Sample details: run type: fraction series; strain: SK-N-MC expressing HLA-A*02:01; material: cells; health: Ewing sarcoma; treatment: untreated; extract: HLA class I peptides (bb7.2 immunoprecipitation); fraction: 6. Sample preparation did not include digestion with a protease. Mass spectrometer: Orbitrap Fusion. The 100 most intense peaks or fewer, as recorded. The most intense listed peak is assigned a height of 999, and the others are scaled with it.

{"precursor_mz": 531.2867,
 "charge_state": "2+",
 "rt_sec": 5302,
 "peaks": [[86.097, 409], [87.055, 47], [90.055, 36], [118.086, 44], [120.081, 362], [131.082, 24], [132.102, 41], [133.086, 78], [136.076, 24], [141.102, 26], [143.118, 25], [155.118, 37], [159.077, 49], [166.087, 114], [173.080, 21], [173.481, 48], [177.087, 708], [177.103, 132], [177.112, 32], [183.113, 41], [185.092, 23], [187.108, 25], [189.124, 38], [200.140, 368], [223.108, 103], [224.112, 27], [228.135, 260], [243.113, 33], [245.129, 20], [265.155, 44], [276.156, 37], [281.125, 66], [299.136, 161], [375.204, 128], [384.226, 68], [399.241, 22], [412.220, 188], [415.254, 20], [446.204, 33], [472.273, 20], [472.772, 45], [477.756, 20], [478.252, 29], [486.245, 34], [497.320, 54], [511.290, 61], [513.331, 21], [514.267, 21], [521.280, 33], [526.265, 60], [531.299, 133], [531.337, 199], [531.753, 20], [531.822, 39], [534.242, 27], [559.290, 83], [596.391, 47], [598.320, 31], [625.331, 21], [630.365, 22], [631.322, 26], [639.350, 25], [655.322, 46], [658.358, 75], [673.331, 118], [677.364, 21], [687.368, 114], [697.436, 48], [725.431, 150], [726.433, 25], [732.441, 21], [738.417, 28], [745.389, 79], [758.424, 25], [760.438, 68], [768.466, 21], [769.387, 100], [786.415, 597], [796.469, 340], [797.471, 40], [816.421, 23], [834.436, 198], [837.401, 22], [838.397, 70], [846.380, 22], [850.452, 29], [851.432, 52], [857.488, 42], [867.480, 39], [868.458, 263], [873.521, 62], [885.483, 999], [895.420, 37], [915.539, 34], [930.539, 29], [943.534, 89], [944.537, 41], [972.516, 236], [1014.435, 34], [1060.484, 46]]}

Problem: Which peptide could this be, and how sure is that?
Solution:
- NIFPSNLVSA (prob. 0.99)

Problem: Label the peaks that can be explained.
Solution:
- imm. L/I, 86.097
- a(1)+, 87.055
- y(1)+, 90.055
- imm. F, 120.081
- y(2)-H2O+, 159.077
- y(2)+, 177.087
- internal-PS, 185.092
- internal-VS, 187.108
- a(2)+, 200.140
- b(2)+, 228.135
- internal-FP, 245.129
- y(3)+, 276.156
- internal-PSN-H2O, 281.125
- internal-PSN, 299.136
- b(3)+, 375.204
- internal-PSNL, 412.220
- internal-FPSN, 446.204
- internal-PSNLV, 511.290
- b(5)+, 559.290
- internal-PSNLVS, 598.320
- b(6)-H2O+, 655.322
- b(6)+, 673.331
- y(7)+, 687.368
- a(7)+, 758.424
- b(7)-NH3+, 769.387
- b(7)+, 786.415
- y(8)-H2O+, 816.421
- y(8)+, 834.436
- a(8)+, 857.488
- b(8)-H2O+, 867.480
- b(8)-NH3+, 868.458
- b(8)+, 885.483
- b(9)+, 972.516
Probable second peptide in the scan: RLNLVEAFV (2+), giving y(1)+ 118.086, y(2)+ 265.155, b(4)+ 497.320, b(5)+ 596.391, b(6)+ 725.431, b(7)+ 796.469, b(8)+ 943.534